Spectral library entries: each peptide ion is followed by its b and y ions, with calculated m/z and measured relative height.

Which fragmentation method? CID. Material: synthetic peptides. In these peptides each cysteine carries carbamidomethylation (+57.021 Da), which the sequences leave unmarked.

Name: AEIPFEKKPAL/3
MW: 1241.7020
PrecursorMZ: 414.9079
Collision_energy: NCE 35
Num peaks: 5
201.087 120 b2
314.171 10 b3
465.276 220 y8^2
521.818 999 y9^2
586.340 140 y10^2

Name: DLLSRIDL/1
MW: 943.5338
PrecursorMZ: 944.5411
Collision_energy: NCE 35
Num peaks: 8
342.202 20 b3
516.314 10 y4
585.336 120 b5
603.346 20 y5
698.420 200 b6
716.430 110 y6
813.446 779 b7
829.514 999 y7

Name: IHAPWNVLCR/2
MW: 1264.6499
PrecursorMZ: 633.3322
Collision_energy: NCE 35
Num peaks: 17
251.150 410 b2
322.187 490 b3
331.176 20 y5^2
335.150 20 y2
448.234 40 y3
472.742 10 y7^2
508.261 120 y8^2
547.302 20 y4
576.790 220 y9^2
605.319 30 b5
661.345 20 y5
818.431 30 b7
847.424 20 y6
931.515 20 b8
944.477 999 y7
1015.514 789 y8
1091.546 10 b9